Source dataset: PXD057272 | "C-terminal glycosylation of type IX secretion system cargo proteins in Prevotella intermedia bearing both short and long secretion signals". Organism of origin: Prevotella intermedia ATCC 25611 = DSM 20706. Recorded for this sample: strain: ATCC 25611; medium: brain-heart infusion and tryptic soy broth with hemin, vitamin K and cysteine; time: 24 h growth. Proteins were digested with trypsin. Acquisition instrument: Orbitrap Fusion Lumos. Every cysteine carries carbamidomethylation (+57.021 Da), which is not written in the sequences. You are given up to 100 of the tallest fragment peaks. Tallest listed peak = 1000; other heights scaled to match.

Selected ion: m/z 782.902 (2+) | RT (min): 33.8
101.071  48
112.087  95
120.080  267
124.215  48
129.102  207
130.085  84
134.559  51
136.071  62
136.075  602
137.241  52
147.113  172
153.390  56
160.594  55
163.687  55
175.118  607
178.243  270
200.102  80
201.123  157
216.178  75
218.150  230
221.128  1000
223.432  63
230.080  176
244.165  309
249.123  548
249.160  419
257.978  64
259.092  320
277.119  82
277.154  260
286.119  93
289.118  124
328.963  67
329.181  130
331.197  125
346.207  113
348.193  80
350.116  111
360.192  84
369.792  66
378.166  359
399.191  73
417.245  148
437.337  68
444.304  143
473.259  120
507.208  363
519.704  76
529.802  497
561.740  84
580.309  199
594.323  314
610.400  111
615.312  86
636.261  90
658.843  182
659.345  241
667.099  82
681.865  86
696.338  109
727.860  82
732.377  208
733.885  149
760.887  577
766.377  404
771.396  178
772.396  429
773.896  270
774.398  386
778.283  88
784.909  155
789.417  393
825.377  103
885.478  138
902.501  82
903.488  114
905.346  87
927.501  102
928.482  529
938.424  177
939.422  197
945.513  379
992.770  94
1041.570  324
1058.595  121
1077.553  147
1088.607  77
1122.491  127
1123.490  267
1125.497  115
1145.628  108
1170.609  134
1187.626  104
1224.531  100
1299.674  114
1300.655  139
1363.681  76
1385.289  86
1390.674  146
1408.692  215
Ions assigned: 175.118: y1 | 444.304: y3 | 789.417: y6 | 945.513: y8 | 473.259: y8^2+ | 1058.595: y9 | 529.802: y9^2+ | 1187.626: y10 | 594.323: y10^2+ | 658.843: y11^2+ | 732.377: y12^2+ | 249.123: b2 | 378.166: b3 | 507.208: b4 | 1390.674: b12 | 772.396: y6-NH3 | 927.501: y8-H2O | 928.482: y8-NH3 | 1041.570: y9-NH3 | 1170.609: y10-NH3 | 221.128: a2 | 773.896: p-H2O^2+ | 259.092: internal EE | 277.119: internal FE | 112.087: imm(R-NH3) | 120.080: imm(F) | 659.345: y11^2+ isotope | 774.398: p-H2O^2+ isotope
Sequence: TFEELGVSEEIRR, 99%
PTMs: none; Chemical formula: C67H109N19O24; Intensity explained: 46%; Bond coverage: 8 of 12; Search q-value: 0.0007; Measured neutral mass: 1563.789 Da